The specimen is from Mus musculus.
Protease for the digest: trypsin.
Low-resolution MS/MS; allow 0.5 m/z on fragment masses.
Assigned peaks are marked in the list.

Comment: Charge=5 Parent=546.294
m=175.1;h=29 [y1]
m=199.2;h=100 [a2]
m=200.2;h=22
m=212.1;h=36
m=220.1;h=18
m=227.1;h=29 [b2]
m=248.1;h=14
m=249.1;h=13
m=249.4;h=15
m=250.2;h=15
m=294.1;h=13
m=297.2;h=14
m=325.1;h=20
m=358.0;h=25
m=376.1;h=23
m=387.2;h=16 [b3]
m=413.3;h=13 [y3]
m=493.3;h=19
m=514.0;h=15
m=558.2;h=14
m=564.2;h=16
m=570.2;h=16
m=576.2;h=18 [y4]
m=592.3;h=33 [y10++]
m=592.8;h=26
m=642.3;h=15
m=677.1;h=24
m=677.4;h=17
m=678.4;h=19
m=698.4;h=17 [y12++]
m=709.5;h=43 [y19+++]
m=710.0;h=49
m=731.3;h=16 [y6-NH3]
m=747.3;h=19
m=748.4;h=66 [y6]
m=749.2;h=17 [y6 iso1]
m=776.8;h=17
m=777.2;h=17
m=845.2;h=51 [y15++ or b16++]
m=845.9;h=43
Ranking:
  IIC[+57.0215]SQPNILHGVIVSGYKATYTHR [99%]
Modifications: carbamidomethylation on C3; Molecular formula: C122H195N35O34S; Share of listed intensity explained: 45%; Cleavages seen: 9 of 23; Order taken from the database: S4-Q5, P6-V12, I13-V14, S15-K18, A19-T20, T22-H23